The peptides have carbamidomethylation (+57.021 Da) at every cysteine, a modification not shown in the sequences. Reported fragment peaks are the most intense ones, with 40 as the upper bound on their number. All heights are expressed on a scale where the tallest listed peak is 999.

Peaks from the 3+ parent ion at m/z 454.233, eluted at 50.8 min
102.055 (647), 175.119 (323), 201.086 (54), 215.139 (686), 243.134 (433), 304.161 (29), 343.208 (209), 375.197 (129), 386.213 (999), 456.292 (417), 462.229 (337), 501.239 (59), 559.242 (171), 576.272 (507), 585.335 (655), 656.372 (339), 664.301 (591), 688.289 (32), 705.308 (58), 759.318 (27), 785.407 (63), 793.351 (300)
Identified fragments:
m/z 175.119: y1 +R
m/z 304.161: y2 +E
m/z 375.197: y3 +A
m/z 462.229: y4 +S
m/z 576.272: y5 +N
m/z 705.308: y6 +E
m/z 343.208: b3 +RSV
m/z 456.292: b4 +L
m/z 585.335: b5 +E
m/z 656.372: b6 +A
m/z 785.407: b7 +E
m/z 559.242: y5-NH3
m/z 688.289: y6-NH3
m/z 759.318: y7-NH3
m/z 201.086: int. EA
m/z 102.055: imm. E
Possible peptides:
  RSVLEAENSAER: secure
PTMs: none
Formula: C54H93N19O22
Monoisotopic mass: 1359.6743 Da
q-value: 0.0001
Taxon: Pseudomonas putida
Apparently also in the isolation window: IEYDPNR [z=2] - b2 243.134, y3 386.213, y4 501.239, y5 664.301, y6 793.351

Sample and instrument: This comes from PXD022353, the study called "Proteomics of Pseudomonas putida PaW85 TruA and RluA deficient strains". The sample comes from Pseudomonas putida KT2440. The digestion used trypsin. Measured on LTQ Orbitrap XL.